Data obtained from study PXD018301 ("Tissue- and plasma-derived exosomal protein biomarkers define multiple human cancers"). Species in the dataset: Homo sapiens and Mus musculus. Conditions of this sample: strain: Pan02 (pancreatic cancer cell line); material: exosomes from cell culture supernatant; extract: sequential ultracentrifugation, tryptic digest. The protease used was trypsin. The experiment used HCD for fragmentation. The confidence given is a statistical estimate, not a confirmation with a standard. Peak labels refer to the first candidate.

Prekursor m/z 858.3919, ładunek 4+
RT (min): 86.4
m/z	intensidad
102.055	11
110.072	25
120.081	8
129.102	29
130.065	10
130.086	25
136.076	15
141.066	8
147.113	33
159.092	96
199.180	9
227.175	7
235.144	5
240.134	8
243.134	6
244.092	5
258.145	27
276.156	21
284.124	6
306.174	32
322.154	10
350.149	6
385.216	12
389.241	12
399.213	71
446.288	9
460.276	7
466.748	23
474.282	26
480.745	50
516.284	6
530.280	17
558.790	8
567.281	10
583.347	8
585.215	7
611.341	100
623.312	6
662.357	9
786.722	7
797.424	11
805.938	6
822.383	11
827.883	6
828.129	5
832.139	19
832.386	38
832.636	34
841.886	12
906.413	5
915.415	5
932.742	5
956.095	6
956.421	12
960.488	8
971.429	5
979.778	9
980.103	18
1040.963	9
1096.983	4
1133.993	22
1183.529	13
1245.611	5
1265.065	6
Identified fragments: none
Best hit: unknown
Measured neutral mass: 3429.538 Da